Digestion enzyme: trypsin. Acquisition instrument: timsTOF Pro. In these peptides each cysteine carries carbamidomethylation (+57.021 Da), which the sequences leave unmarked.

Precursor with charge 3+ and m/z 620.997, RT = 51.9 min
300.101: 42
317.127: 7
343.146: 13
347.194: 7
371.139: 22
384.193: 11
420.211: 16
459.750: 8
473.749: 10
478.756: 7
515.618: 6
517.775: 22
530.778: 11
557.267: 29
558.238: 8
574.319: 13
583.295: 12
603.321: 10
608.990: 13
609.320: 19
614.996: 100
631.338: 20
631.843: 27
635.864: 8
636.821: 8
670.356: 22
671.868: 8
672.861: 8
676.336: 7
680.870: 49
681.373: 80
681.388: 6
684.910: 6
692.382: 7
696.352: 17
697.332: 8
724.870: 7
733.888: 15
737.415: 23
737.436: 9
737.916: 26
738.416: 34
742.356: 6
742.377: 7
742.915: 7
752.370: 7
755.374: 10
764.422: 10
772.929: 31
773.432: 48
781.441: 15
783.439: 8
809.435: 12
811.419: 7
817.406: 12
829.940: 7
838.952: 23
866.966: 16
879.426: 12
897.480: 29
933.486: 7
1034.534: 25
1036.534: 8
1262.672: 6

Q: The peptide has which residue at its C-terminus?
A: It is lysine (K).

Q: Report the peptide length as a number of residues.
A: Residue count: 17.

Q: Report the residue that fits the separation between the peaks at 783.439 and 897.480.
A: The peaks are 114.041 apart, matching asparagine (N) with residue mass 114.043.

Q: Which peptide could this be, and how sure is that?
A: QGMALVNIHNILHEGSK (0.99)

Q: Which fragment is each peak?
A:
m/z 420.21: y4
m/z 557.27: y5
m/z 670.36: y6
m/z 783.44: y7
m/z 897.48: y8
m/z 1034.53: y9
m/z 517.78: y9++
m/z 574.32: y10++
m/z 631.34: y11++
m/z 680.87: y12++
m/z 737.42: y13++
m/z 772.93: y14++
m/z 866.97: y16++
m/z 317.13: b3
m/z 671.87: y12-H2O++
m/z 764.42: y14-NH3++
m/z 829.94: y15-NH3++
m/z 300.10: b3-NH3
m/z 371.14: b4-NH3
m/z 583.30: b6-NH3
m/z 696.35: b7-H2O
m/z 697.33: b7-NH3
m/z 809.44: b8-H2O
m/z 473.75: b9-H2O++
m/z 530.78: b10-H2O++
m/z 615.00: precursor-H2O+++
m/z 631.84: y11++ 13C
m/z 681.37: y12++ 13C
m/z 737.92: y13++ 13C
m/z 738.42: y13++ 13C2
m/z 773.43: y14++ 13C

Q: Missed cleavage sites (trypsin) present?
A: None.

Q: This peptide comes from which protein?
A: Fe2OG dioxygenase domain-containing protein (IZO911_LOCUS40090, A0A818ZW61, Adineta steineri), residues 194 to 210; number of other genes with the same peptide: 3.

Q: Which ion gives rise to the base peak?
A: Ion precursor-H2O+++ is the peak at m/z 614.996: the whole peptide after loss of water.